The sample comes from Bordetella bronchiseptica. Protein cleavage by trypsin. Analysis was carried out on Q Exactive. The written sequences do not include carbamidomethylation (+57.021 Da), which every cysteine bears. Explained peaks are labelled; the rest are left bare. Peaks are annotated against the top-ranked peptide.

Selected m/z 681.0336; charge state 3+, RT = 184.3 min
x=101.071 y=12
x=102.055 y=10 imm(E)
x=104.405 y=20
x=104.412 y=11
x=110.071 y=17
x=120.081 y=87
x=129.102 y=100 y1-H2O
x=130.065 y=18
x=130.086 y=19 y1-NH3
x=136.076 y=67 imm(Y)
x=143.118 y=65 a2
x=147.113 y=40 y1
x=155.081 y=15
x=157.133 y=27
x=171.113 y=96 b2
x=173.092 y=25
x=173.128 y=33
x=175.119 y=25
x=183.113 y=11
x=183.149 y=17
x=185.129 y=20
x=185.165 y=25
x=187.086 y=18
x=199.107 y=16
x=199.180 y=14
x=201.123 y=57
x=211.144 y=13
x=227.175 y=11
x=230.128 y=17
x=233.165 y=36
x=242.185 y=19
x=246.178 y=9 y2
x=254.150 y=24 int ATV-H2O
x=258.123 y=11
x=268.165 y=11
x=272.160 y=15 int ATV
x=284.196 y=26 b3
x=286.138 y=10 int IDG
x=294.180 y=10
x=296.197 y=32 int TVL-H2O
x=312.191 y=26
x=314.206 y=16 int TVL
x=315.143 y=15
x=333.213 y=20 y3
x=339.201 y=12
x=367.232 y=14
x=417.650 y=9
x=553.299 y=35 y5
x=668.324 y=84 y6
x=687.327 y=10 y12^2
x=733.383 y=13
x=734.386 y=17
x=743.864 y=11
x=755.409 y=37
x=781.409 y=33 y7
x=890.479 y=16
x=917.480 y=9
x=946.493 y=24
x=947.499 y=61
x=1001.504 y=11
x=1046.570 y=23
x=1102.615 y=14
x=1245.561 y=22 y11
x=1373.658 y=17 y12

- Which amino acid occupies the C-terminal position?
  K (lysine).

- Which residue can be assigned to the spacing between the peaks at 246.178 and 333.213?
  That is a gap of 87.035, so it matches serine (S) (residue mass 87.032).

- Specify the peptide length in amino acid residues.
  The peptide has 19 residues.

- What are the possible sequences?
  VAIATVLKDEGYIDGYSVK - secure

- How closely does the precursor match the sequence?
  The calculated m/z comes out at 681.0333, for an error of +0.5 ppm.

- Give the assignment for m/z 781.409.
  m/z 781.409 is identified as y7, representing the last 7 residues (IDGYSVK), charge 1+.

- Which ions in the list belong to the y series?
  y1, y2, y3, y5, y6, y7, y11 and y12.